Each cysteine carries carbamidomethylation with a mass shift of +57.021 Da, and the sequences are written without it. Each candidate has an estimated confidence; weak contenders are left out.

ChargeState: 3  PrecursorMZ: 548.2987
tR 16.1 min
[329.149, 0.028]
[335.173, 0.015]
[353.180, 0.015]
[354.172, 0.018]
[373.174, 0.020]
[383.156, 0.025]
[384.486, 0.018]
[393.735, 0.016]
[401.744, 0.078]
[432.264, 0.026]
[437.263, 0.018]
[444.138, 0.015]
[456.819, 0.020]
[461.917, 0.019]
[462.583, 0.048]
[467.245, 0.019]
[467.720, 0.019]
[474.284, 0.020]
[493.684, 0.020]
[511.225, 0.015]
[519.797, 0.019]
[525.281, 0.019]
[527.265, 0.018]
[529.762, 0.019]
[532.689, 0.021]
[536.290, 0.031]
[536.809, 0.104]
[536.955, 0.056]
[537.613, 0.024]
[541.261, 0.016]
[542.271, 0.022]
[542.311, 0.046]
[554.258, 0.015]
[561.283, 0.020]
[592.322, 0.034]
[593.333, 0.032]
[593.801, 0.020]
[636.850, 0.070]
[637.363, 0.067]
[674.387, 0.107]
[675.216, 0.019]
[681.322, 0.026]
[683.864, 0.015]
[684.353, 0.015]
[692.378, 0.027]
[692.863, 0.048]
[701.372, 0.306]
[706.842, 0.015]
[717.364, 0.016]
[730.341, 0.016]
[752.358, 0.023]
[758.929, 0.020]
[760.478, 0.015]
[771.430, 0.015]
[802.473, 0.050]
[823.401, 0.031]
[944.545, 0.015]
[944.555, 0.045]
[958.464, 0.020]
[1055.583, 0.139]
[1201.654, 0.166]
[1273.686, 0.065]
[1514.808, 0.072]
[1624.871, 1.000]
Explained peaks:
mz,ion
432.264,y3
674.387,y5
802.473,y6
401.744,y6++
437.263,y7++
944.555,y8
536.809,y9++
1201.654,y10
636.850,y11++
701.372,y12++
1514.808,y13
1055.583,y9-NH3
592.322,y10-H2O++
692.863,y12-NH3++
353.180,b3-H2O
354.172,b3-NH3
681.322,b6-H2O
752.358,b7-H2O
823.401,b8-H2O
329.149,internal AEQ
Proposed peptide: QLEAEQAAKIEEKR
Match confidence: 0.99
Chemical formula: C69H119N21O25 | Calculated monoisotopic mass: 1641.8686 Da | Mass error: +3.4 ppm | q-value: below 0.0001 | Protein match: Large ribosomal subunit protein bL19 (rplS, Q57AY9) | Order not fixed by the main ion series: I10-E11, E12-R14

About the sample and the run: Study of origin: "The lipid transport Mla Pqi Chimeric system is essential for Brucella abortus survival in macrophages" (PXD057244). This one is from Brucella abortus. Recorded for this sample: material: cell lysate; extract: Strep-tag affinity pull-down of MpcA (MagStrep XT beads). Enzyme used for proteolysis: trypsin. The spectra were recorded on timsTOF Pro.